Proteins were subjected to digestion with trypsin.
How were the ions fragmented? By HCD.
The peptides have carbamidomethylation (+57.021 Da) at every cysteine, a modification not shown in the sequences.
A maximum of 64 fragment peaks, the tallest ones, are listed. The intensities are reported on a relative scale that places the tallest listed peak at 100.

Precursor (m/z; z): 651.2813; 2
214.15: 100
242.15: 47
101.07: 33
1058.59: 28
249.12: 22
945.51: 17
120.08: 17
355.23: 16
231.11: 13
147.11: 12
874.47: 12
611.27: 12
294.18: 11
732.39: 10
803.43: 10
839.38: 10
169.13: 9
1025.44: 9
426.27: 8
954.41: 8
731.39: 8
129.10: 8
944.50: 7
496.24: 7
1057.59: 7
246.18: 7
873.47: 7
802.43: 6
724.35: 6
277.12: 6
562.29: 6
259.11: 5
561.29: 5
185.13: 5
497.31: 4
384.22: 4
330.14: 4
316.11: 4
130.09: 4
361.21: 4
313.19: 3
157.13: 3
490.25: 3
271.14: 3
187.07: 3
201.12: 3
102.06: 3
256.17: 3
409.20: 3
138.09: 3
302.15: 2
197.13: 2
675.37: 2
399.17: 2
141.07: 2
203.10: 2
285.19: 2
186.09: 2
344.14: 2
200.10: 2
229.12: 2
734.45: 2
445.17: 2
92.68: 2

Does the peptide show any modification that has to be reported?
Yes, modified as follows: deamidation on N5.

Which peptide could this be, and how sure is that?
{"EFADN(deam)LDSDFK": "99%"}

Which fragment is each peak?
y1: 147.11
y2: 294.18
y3: 409.20
y4: 496.24
y5: 611.27
y6: 724.35
y7: 839.38
y8: 954.41
y9: 1025.44
b2: 277.12
y1-18: 129.10
y1-17: 130.09
b2-18: 259.11
b3-18: 330.14
b4-18: 445.17
a1: 102.06
a2: 249.12
internal DN(deam)L: 344.14
Imm-F: 120.08

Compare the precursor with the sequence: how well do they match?
Error in ppm: +1.6 (calculated m/z 651.2802).

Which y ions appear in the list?
y1, y2, y3, y4, y5, y6, y7, y8 and y9.